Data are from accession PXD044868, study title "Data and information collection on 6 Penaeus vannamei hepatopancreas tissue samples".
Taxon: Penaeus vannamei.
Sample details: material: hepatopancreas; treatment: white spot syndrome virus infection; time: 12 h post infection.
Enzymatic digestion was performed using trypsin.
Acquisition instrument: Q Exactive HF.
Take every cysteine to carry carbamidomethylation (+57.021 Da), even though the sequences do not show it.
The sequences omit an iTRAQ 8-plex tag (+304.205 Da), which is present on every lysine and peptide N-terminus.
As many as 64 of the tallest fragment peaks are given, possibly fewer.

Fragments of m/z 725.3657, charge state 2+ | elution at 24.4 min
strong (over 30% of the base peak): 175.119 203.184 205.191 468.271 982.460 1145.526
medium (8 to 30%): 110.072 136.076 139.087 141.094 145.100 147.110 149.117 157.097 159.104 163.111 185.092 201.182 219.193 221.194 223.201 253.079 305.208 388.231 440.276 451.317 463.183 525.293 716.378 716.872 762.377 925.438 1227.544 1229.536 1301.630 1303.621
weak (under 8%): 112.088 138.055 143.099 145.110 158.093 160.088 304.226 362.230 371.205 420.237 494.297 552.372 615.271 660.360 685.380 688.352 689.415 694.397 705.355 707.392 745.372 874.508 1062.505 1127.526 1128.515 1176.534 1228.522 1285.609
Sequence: YGYGSTENVR
Confidence: firm, 99%
Other candidates: n/a
Chemical formula: C56[13C]7H96N17[15N]O21; Calculated monoisotopic mass: 1448.7203 Da; Precursor error: -2.4 ppm; Share of listed intensity explained: 28%; Cleavages seen: 7 of 9; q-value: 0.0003; Neutral mass: 1448.717 Da; Order not fixed by the main ion series: S5-E7
Fragment ions:
R-NH3 immonium: 112.09
Y immonium: 136.08
y1-NH3: 158.09
y1: 175.12
y3-NH3: 371.21
y3: 388.23
a1: 440.28
b1: 468.27
b2: 525.29
a3: 660.36
b3: 688.35
y6: 705.36
b4: 745.37
y7: 762.38
y8: 925.44
y9: 982.46
b7: 1062.51
b8: 1176.53